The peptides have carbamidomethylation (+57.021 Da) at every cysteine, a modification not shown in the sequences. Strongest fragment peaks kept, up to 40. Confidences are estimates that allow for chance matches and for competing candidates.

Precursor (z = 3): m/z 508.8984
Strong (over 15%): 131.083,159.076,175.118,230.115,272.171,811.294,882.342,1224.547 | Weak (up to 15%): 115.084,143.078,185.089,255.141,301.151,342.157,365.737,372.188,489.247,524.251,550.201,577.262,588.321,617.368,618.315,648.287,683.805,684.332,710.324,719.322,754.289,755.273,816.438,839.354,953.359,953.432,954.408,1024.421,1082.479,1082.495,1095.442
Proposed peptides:
* SAAAAAGADEWHDPR - 0.99
Elemental formula: C64H93N21O23
Intensity explained: 60%
Bonds covered: 11 of 14
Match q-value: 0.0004
Precursor neutral mass: 1523.673 Da
Order not shown by the fragments: G7-A8, D9-E10, H12-D13
Fragment assignments:
m/z 131.083: a2
m/z 159.076: b2
m/z 175.118: y1
m/z 230.115: b3
m/z 255.141: y2-NH3
m/z 272.171: y2
m/z 301.151: b4
m/z 372.188: b5
m/z 524.251: y4
m/z 577.262: y10^2
m/z 648.287: y12^2
m/z 683.805: y13^2
m/z 710.324: y5
m/z 719.322: y14^2
m/z 954.408: y7
m/z 1082.479: y9
m/z 1224.547: y11

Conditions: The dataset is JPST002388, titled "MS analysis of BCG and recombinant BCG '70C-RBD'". The proteins were cleaved with trypsin. The instrument used was TripleTOF 5600.